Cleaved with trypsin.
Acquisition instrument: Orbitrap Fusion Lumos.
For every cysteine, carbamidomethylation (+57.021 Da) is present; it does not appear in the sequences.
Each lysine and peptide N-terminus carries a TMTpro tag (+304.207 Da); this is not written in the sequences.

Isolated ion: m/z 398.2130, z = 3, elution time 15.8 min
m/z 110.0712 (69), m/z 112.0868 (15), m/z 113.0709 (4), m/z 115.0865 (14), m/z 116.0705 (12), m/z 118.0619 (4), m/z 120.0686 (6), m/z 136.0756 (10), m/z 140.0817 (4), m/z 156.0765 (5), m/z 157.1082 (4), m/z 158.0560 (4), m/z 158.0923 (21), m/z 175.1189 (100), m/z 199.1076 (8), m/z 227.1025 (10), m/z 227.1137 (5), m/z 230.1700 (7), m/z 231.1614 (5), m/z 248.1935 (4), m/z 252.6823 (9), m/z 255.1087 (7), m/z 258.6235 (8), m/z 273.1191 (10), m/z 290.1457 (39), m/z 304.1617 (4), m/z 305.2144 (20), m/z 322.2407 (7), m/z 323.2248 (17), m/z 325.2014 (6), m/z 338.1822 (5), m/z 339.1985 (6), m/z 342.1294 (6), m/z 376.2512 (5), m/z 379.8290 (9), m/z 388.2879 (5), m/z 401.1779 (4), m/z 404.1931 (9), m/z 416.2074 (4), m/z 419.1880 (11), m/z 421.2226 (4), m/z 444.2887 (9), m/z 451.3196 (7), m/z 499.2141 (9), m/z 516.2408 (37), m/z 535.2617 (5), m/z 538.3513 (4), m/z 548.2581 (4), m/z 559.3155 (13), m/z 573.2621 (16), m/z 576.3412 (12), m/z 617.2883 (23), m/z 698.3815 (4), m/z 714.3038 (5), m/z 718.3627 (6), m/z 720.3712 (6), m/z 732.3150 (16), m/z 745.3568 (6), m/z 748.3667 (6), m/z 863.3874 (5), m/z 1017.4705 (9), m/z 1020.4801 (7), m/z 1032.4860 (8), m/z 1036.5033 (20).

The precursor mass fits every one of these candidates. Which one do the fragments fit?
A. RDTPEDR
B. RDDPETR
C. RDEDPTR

A, peptide RDTPEDR.

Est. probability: 0.99
Fragment matches:
112.09  imm R-NH3
157.11  y1-H2O
158.09  y1-NH3
175.12  y1
199.11  internal TP
227.10  internal PE
231.16  b1^2
258.62  y4^2
273.12  y2-NH3
290.15  y2
305.21  intact tag
339.20  b3^2
342.13  internal PED
401.18  y3-H2O
419.19  y3
499.21  y4-NH3
516.24  y4
559.32  b2-NH3
576.34  b2
617.29  y5
714.30  y6-H2O
732.32  y6